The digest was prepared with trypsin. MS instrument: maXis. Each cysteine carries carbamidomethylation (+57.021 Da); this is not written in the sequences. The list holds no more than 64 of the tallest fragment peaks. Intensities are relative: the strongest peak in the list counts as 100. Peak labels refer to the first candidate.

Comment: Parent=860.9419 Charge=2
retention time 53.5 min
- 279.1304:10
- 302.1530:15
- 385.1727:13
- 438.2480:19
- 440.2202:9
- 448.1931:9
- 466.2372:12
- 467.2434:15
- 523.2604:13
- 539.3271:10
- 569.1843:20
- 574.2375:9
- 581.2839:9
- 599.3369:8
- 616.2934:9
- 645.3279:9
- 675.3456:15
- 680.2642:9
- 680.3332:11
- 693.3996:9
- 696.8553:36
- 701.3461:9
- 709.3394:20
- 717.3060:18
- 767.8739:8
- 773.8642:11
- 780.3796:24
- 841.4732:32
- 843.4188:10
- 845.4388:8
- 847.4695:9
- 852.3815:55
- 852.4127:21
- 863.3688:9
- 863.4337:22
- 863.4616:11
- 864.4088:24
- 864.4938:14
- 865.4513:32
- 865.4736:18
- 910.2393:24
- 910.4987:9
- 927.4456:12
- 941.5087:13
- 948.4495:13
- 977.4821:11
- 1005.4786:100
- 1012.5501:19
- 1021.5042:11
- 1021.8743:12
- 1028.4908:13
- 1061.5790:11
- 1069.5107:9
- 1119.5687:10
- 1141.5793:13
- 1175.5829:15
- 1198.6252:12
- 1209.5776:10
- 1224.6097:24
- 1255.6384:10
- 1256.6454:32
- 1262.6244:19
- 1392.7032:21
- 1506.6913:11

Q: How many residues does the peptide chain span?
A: It contains 16 residues.

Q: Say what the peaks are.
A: 693.3996 y6 | 941.5087 y8 +FT | 1012.5501 y9 +A | 1198.6252 y10 +W | 1255.6384 y11 +G | 1392.7032 y12 +H | 696.8553 y12^2+ | 466.2372 b5 | 523.2604 b6 +G | 709.3394 b7 +W | 780.3796 b8 +A | 927.4456 b9 +F | 1028.4908 b10 +T | 1141.5793 b11 +L | 1224.6097 b12-H2O | 438.2480 a5

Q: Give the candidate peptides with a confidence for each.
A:
#1 SAGLHGWAFTLTNFAK, 99%

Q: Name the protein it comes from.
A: Elongation factor 2 (LOS1, Q9ASR1), residues 212 to 227 (not unique: other genes encoding it, 5).

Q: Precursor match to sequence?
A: The calculated m/z is 860.9439, so the error is -2.3 ppm.